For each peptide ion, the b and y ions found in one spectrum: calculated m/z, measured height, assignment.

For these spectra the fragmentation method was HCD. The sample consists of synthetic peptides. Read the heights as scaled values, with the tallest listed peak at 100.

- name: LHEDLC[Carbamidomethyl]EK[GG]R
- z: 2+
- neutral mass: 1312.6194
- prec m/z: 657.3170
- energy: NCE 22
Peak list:
> [175.119:4.0] [y1]
> [251.150:57.0] [b2]
> [380.193:15.0] [b3]
> [417.257:10.0] [y2]
> [495.220:10.0] [b4]
> [600.775:70.0] [y8++]
> [608.304:10.0] [b5]
> [706.330:16.0] [y4]
> [768.334:5.0] [b6]
> [819.414:15.0] [y5]
> [897.377:9.0] [b7]
> [934.441:28.0] [y6]
> [1063.484:100.0] [y7]

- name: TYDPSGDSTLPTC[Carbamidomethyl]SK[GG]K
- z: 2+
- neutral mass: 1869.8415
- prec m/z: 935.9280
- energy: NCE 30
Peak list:
> [147.113:1.0] [y1]
> [265.118:7.0] [b2]
> [380.145:12.0] [b3]
> [389.251:8.0] [y2]
> [476.283:7.0] [y3]
> [477.198:1.0] [b4]
> [636.313:6.0] [y4]
> [736.278:3.0] [b7]
> [737.361:10.0] [y5]
> [746.359:55.0] [y13++]
> [803.872:9.0] [y14++]
> [823.310:1.0] [b8]
> [834.414:100.0] [y6]
> [924.358:2.0] [b9]
> [947.498:16.0] [y7]
> [1037.442:6.0] [b10]
> [1048.546:8.0] [y8]
> [1135.578:11.0] [y9]
> [1250.604:3.0] [y10]
> [1307.626:8.0] [y11]
> [1394.658:6.0] [y12]
> [1491.711:11.0] [y13]
> [1606.738:3.0] [y14]

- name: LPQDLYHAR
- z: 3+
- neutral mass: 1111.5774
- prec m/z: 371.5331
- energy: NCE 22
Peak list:
> [175.119:1.3] [y1]
> [192.111:2.7] [y3++]
> [211.144:2.7] [b2]
> [246.156:5.3] [y2]
> [273.643:1.3] [y4++]
> [330.185:4.0] [y5++]
> [383.215:8.0] [y3]
> [387.698:4.0] [y6++]
> [451.728:12.0] [y7++]
> [454.230:4.0] [b4]
> [500.254:100.0] [y8++]
> [546.278:5.3] [y4]
> [659.362:2.7] [y5]
> [774.389:9.3] [y6]
> [902.448:2.7] [y7]